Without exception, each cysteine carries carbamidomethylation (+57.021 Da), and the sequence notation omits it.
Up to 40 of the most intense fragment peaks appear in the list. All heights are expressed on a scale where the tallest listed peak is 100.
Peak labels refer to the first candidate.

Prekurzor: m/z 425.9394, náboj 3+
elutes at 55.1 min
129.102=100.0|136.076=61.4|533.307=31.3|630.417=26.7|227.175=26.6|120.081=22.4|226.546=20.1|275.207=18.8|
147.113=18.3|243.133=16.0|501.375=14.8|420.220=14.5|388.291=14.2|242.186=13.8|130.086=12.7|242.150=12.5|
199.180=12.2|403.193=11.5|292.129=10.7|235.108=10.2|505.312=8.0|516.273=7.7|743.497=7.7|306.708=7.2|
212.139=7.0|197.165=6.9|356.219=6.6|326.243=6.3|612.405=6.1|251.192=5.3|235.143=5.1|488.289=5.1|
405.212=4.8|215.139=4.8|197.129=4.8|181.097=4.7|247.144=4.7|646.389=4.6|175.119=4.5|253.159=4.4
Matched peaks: 129.10 (y1-H2O) | 136.08 (imm Y) | 533.31 (b4) | 630.42 (y5) | 227.18 (int. IL) | 275.21 (y2) | 147.11 (y1) | 243.13 (int. LE) | 501.38 (y4) | 420.22 (b3) | 388.29 (y3) | 242.19 (int. LK) | 130.09 (y1-NH3) | 242.15 (int. QI) | 199.18 (int. IL-CO) | 403.19 (b3-NH3) | 292.13 (int. YQ) | 505.31 (a4) | 743.50 (y6) | 306.71 (y5-H2O^2) | 356.22 (int. ILE) | 612.41 (y5-H2O) | 251.19 (y4^2) | 405.21 (int. YQI) | 215.14 (int. LE-CO) | 646.39 (b5)
Candidates, best first:
#1 KYQILELLKK, 99%
Matched intensity: 81% | Cleavages seen: 7 of 9 | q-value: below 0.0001 | Measured neutral mass: 1274.796 Da | Residues whose order the peaks leave open: K1-Q3

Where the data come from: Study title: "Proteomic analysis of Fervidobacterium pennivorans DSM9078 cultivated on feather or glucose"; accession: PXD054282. Source species: Fervidobacterium pennivorans DSM 9078. The digestion used trypsin. The mass spectrometer was Orbitrap Exploris 480.